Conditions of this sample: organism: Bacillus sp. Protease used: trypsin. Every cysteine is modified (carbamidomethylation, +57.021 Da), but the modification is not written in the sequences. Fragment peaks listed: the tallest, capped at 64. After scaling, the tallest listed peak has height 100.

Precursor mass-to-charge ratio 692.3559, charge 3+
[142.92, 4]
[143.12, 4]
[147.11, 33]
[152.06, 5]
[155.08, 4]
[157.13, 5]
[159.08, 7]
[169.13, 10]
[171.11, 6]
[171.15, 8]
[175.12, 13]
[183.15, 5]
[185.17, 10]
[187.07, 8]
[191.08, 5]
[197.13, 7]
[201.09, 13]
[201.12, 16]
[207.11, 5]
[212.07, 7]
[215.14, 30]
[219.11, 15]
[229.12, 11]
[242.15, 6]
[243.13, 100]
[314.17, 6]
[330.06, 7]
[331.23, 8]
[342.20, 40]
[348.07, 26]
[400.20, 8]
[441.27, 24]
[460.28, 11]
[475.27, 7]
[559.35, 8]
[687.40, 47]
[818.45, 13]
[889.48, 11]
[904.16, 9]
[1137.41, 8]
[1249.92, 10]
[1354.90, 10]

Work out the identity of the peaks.
243.13 [b2], 687.40 [y7], 342.20 [b3], 147.11 [y1], 215.14 [a2], 441.27 [b4], 201.12 [EV-CO internal], 818.45 [y8], 201.09 [EA internal], 889.48 [y9], 229.12 [EV internal], 460.28 [y4], 559.35 [y5], 187.07 [DA internal], 331.23 [y3], 159.08 [DA-CO internal], 314.17 [EAL internal], 171.11 [AV internal], 143.12 [AV-CO internal]

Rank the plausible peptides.
IEVVIANNDAM[Oxidation]AMGAVEALK
ID confidence: 99%